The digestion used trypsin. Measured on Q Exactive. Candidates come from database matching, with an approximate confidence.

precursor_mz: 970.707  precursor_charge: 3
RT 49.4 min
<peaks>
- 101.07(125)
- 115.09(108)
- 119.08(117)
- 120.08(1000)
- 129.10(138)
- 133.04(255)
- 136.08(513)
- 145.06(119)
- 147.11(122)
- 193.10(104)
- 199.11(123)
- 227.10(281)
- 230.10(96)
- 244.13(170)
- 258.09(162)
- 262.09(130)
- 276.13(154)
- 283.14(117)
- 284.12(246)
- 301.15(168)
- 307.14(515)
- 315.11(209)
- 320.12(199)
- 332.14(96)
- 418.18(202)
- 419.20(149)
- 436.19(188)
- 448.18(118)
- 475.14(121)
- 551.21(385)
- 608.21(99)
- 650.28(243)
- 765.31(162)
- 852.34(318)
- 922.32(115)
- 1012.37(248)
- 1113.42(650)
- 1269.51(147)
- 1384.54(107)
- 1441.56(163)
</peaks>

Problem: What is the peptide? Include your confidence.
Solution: DGFQC(cam)GPC(cam)PEGYTGN(deam)GVTC(cam)SDVDEC(cam)K - 0.98

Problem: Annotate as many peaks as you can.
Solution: {"101.07": "Imm-Q", "120.08": "Imm-F", "129.10": "y1-H2O+", "133.04": "Imm-C(cam)", "136.08": "Imm-Y", "145.06": "a2+", "147.11": "y1+", "199.11": "PE-CO internal", "227.10": "PE internal", "230.10": "PC(cam)-CO internal", "258.09": "PC(cam) internal", "262.09": "TC(cam) internal", "276.13": "FQ internal", "284.12": "PEG internal", "307.14": "y2+", "315.11": "C(cam)GP internal", "320.12": "b3+", "418.18": "y3-H2O+", "436.19": "y3+", "448.18": "b4+", "475.14": "C(cam)GPC(cam) internal", "551.21": "y4+", "608.21": "b5+", "650.28": "y5+", "765.31": "y6+", "852.34": "y7+", "922.32": "b8+", "1012.37": "y8+", "1113.42": "y9+", "1269.51": "y11+", "1384.54": "y12+", "1441.56": "y13+"}

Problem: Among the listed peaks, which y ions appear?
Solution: y1, y2, y3, y4, y5, y6, y7, y8, y9, y11, y12 and y13.

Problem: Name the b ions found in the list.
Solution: b3, b4, b5 and b8.

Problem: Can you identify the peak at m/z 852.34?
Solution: The signal at m/z 852.34 corresponds to y7+, namely the last 7 residues (SDVDECK), charge 1+.